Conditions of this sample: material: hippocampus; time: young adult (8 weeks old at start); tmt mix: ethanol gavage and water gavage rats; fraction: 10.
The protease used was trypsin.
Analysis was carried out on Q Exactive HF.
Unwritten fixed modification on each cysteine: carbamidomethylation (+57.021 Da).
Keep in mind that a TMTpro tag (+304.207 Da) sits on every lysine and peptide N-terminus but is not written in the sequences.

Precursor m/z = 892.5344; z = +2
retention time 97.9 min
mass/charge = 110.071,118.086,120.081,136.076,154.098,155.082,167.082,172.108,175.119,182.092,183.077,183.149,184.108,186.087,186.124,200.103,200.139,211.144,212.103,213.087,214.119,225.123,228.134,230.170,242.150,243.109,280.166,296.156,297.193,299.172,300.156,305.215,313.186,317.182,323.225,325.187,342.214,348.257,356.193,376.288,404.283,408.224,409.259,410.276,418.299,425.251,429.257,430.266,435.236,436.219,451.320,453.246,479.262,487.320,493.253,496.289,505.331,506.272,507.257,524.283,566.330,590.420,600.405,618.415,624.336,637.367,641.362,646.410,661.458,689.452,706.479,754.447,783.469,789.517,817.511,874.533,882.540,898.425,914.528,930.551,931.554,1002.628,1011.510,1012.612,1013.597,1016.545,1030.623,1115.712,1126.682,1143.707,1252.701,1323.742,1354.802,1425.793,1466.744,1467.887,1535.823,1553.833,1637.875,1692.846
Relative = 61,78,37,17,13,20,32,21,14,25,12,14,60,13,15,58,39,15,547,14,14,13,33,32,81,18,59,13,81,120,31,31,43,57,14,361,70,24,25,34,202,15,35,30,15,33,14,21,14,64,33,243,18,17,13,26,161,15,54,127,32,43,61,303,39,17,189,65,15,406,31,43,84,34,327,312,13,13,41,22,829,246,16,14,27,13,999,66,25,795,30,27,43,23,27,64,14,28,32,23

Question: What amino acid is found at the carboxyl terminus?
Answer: V, that is, valine.

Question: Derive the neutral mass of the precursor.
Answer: In daltons, 1783.054, from (m/z − 1.00728) × 2.

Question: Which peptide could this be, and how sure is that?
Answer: VTIAQGGVLPNIQAV, 99%

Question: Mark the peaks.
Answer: y1 118.086, int AQ-CO 172.108, int LP-CO 183.149, int PN-CO 184.108, int QG 186.087, int AQ 200.103, int NI-CO 200.139, int LP 211.144, int PN 212.103, int GGV 214.119, int NI 228.134, int IQ 242.150, int QGG 243.109, y3-H2O 299.172, y3-NH3 300.156, cleaved tag 305.215, int IAQ 313.186, y3 317.182, int LPN 325.187, int NIQ 356.193, a1 376.288, b1 404.283, y4 430.266, int PNIQ 453.246, b2-H2O 487.320, b2 505.331, int PNIQA 524.283, a3 590.420, b3-H2O 600.405, b3 618.415, y6-NH3 624.336, y6 641.362, a4 661.458, b4 689.452, y7 754.447, a5 789.517, b5 817.511, b6 874.533, b7-NH3 914.528, b7 931.554, a8 1002.628, b8-H2O 1012.612, b8-NH3 1013.597, b8 1030.623, a9 1115.712, b9-NH3 1126.682, b9 1143.707, b11 1354.802, b12 1467.887

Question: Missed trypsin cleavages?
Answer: No, none.